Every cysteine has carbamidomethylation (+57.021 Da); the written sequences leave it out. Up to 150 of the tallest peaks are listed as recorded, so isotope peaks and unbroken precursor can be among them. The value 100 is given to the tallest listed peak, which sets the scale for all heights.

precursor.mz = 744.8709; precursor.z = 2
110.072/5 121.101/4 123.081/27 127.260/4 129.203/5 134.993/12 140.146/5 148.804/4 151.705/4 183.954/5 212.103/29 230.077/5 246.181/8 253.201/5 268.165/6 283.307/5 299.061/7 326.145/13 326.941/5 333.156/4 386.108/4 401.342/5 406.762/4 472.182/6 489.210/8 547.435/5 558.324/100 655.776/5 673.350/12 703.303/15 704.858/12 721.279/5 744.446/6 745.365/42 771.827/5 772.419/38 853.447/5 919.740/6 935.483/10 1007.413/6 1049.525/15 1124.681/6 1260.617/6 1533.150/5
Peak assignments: 212.103 internal PN, 246.181 y2, 326.145 internal PNN, 489.210 internal PNNY, 558.324 y5, 673.350 y6, 703.303 internal PNNYVD, 772.419 y7, 935.483 y8, 1049.525 y9, 1260.617 y11
Candidate peptides:
1. IDPNNYVDPSQVK (0.99)
Mods: none; Formula: C65H101N17O23; Bond coverage: 7 of 12; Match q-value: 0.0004; Source protein: Slr2144 protein (slr2144, P73681); Taxon: Synechocystis sp.; Measured neutral mass: 1487.727 Da; Order not fixed by the main ion series: I1-D2, P3-N4, P9-Q11, V12-K13

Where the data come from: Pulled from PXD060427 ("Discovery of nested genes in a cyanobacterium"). This one is from Synechocystis sp. PCC 6803. High-density culture, rhamnose induction 24 h, bead lysis, DDM solubilisation, anti-FLAG M2 co-IP, FLAG peptide elution; Lys-C/trypsin digestion, StageTip cleanup; EASY-nLC 1200 C18 36 min gradient, Q Exactive HF DDA top7 HCD. The sample: strain: PCC 6803; material: cells; genotype: wild type with plasmid pVZ322S expressing Chr1_116115-3xFLAG; treatment: bait: Chr1_116115-3xFLAG; time: 24 h after rhamnose induction; medium: CD medium (high-density cultivation); extract: anti-FLAG co-immunoprecipitation eluate. Proteolysis: trypsin. The instrument was Q Exactive HF. Multiply charged fragments may be listed at their singly charged m/z, since the data were charge-deconvoluted.